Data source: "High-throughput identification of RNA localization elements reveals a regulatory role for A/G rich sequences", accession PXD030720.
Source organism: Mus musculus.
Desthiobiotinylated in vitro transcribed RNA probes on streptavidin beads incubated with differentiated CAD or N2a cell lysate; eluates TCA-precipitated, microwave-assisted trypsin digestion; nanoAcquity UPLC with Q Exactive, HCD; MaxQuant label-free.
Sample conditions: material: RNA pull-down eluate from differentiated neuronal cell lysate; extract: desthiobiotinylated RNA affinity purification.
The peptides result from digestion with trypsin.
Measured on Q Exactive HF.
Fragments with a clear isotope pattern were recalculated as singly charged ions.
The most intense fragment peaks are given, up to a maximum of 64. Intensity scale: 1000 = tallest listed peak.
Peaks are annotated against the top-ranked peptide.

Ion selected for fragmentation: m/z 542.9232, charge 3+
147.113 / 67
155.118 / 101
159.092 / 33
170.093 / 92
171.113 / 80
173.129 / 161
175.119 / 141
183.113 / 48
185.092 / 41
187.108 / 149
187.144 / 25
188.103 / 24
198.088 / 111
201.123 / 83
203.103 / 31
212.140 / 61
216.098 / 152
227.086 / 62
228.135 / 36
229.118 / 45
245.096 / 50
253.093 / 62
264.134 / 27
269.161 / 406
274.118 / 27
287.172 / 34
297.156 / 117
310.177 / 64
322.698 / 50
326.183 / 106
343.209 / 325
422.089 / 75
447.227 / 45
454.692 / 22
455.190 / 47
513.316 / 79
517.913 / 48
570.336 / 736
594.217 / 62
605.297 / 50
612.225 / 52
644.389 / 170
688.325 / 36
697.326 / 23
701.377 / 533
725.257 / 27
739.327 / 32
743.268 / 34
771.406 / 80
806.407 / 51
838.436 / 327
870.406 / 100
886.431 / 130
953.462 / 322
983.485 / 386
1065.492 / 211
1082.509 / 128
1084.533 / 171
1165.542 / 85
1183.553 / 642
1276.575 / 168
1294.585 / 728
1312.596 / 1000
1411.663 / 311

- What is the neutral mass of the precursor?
  Multiplying (m/z − 1.00728) by 3 gives a neutral mass of 1625.748 Da.

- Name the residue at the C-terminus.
  It is arginine (R).

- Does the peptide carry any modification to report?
  No reportable modification.

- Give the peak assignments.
  - 1312.596: y12
- 570.336: y6
- 1294.585: y12-18
- 1183.553: y11
- 701.377: y7
- 838.436: y8
- 343.209: y3
- 953.462: y9
- 1411.663: y13
- 173.129: internal TV-28
- 216.098: b3
- 175.119: y1
- 1082.509: y10
- 297.156: b4-18
- 198.088: b3-18
- 326.183: y3-17
- 1165.542: y11-18
- 201.123: internal TV
- 171.113: internal GI
- 513.316: y5
- 253.093: internal DH
- 183.113: internal TV-18
- 229.118: internal VE
- 228.135: internal GGI
- 188.103: a3
- 697.326: y13-18^2
- 454.692: b9-18^2

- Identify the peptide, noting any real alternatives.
  GGTVETEDHMGGIPAR (99%)

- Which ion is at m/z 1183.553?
  m/z 1183.553 is y11: the last 11 residues (TEDHMGGIPAR), charge 1+.